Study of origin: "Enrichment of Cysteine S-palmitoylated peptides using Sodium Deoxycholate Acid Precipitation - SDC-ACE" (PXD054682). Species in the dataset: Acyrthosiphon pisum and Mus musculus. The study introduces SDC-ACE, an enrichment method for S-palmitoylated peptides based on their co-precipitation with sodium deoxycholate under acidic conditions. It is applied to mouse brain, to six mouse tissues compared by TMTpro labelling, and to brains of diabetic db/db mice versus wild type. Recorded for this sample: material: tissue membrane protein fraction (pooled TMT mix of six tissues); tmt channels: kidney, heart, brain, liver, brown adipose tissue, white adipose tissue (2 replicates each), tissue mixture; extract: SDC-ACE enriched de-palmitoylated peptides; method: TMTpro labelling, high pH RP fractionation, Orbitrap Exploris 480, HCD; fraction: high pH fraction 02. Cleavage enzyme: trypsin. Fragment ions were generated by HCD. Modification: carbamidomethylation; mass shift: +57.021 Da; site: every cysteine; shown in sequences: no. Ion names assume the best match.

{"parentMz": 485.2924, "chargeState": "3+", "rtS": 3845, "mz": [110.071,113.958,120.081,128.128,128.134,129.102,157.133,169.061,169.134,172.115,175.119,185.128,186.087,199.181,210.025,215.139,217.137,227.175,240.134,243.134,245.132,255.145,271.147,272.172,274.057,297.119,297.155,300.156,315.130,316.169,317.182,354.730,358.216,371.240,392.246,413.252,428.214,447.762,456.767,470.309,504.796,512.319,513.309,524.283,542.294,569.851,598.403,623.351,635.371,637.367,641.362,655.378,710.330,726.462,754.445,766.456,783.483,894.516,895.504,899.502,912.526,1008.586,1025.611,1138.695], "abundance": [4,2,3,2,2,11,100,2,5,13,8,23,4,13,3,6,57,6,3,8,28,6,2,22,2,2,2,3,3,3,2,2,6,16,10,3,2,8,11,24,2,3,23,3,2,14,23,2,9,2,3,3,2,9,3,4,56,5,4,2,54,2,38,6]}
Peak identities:
* 157.133 = a2
* 175.119 = y1
* 185.128 = b2
* 186.087 = internal-GQ
* 199.181 = internal-LL-CO
* 215.139 = internal-LE-CO
* 217.137 = internal-IM-CO
* 227.175 = internal-LL
* 243.134 = internal-LE
* 245.132 = internal-IM
* 255.145 = y2-NH3
* 272.172 = y2
* 297.119 = internal-EGQ-H2O
* 300.156 = internal-LEG
* 315.130 = internal-EGQ
* 316.169 = b3
* 358.216 = internal-IML
* 371.240 = y3
* 392.246 = y7^2
* 413.252 = internal-GQKV
* 428.214 = internal-LEGQ
* 447.762 = y8-H2O^2
* 456.767 = y8^2
* 470.309 = y4
* 504.796 = y9-NH3^2
* 513.309 = y9^2
* 569.851 = y10^2
* 598.403 = y5
* 635.371 = y11^2
* 726.462 = y6
* 766.456 = y7-NH3
* 783.483 = y7
* 894.516 = y8-H2O
* 895.504 = y8-NH3
* 912.526 = y8
* 1008.586 = y9-NH3
* 1025.611 = y9
* 1138.695 = y10
Proposed sequence: AIMLLEGQKVVPR, 0.99
Modified residues: none | Molecular formula: C65H116N18O17S | Precursor error: +4.6 ppm | Share of listed intensity explained: 88% | Species: Mus musculus